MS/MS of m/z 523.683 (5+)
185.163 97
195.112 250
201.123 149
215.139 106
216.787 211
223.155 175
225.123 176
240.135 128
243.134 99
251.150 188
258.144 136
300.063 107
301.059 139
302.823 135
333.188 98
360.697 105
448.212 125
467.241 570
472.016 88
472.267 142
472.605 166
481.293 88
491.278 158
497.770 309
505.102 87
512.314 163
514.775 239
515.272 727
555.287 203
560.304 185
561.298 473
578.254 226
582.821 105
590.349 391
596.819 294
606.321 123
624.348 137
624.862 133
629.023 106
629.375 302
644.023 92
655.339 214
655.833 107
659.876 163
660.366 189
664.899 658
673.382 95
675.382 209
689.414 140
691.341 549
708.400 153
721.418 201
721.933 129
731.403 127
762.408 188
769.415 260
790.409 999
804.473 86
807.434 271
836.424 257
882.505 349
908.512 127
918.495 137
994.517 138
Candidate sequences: {"HILKPGTTESGALSLDPSHIGDLQK": "probable, 90%"}
Mods: none
Monoisotopic mass: 2613.3762 Da
Share of listed intensity explained: 20%
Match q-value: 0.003
Protein match: FMR1-interacting protein NUFIP2 (Nufip2, Q5F2E7)
Location: 576-600
Taxon: Mus musculus
Termini: one end was not made by the enzyme
Order not shown by the fragments: H1-I2, L3-G11, S14-L15, P17-H19, G21-K25
Peak annotations: [(560.304, "y5"), (673.382, "y6"), (994.517, "y9"), (497.770, "y9²⁺"), (555.287, "y10²⁺"), (655.339, "y12²⁺"), (251.150, "b2"), (561.298, "b11²⁺"), (596.819, "b12²⁺"), (258.144, "y2-NH3"), (629.375, "b6-NH3"), (223.155, "a2")]

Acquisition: The sample was prepared from Mus musculus. Recorded for this sample: strain: NRAS-mutated mouse melanoma cells; material: cultured melanoma cells; medium: HAM F-12 with 10% fetal bovine serum; extract: anti-ARAF immunoprecipitation, on-bead tryptic digest. enzyme=trypsin. MS2 spectra: HCD, acquired on Q Exactive HF-X.